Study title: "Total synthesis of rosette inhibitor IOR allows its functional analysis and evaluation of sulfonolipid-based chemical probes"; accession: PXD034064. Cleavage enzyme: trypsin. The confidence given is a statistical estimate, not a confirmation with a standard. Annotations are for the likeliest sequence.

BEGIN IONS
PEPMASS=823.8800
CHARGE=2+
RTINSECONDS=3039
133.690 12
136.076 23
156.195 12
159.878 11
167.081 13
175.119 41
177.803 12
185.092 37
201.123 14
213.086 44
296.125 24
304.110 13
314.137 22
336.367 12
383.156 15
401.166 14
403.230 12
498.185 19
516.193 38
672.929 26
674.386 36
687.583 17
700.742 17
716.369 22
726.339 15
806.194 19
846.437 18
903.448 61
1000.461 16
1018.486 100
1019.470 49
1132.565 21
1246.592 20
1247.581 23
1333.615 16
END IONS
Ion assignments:
ion	m/z
y1	175.119
y3	403.230
y6	674.386
y8	846.437
y9	903.448
y10	1018.486
y12	1246.592
y13	1333.615
b2	213.086
b3	314.137
b4	401.166
b5	516.193
y10-H2O	1000.461
b3-H2O	296.125
b4-H2O	383.156
b5-H2O	498.185
a2	185.092
Best hit: DPTSDLDGGDTAVVER - 99%
Elemental formula: C66H107N19O30
Monoisotopic mass: 1645.7431 Da
Precursor error: +1.4 ppm
Bond coverage: 10 of 15
Protein: Myosin VIIa (PTSG_00762, F2TXE3)
Order taken from the database: D1-P2, G9-D10, T11-V13, V14-E15